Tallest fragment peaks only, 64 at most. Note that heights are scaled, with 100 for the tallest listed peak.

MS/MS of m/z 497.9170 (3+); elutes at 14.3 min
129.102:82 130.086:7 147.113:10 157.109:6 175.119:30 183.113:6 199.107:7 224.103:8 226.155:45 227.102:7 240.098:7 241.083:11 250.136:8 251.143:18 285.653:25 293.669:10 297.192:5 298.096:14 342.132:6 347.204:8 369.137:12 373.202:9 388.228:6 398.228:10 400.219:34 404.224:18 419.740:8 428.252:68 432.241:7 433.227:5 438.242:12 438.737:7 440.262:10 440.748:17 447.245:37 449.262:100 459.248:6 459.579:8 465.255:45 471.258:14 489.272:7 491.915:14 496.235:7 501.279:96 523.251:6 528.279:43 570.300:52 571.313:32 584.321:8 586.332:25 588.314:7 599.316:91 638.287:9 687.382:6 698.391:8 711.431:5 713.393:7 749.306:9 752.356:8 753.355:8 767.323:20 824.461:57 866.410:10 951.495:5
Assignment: REIEAPKS[Phospho]PGTAR
Estimated confidence: 99%
Runners-up: none close
Monoisotopic mass: 1490.7243 Da
Error: +3.3 ppm
Share of listed intensity explained: 48%
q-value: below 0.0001
Neutral mass: 1490.729 Da
Annotation: 157.109 y(1)-H2O, 175.119 y(1), 226.155 PK internal, 251.143 y(5)^2, 285.653 y(6)-H3PO4^2, 297.192 APK internal, 347.204 y(3), 398.228 y(8)-H3PO4^2, 404.224 y(4), 447.245 b(8)-H3PO4^2, 465.255 p-H3PO4^3, 491.915 p-H2O^3, 496.235 b(8)^2, 501.279 y(5), 528.279 b(4), 570.300 y(6)-H3PO4, 599.316 b(5), 698.391 y(7)-H3PO4, 824.461 b(7)

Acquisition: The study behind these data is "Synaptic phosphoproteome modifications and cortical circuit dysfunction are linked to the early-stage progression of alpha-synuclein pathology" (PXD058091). Material from Mus musculus was analysed. Sample conditions: strain: C57; material: sensorimotor cortex homogenate; treatment: monomeric alpha-synuclein (control); time: 3 months post-injection; extract: phosphopeptide enrichment (PolyMAC). Digestion: trypsin. For these measurements the instrument was Orbitrap Fusion Lumos and fragmentation was done by HCD.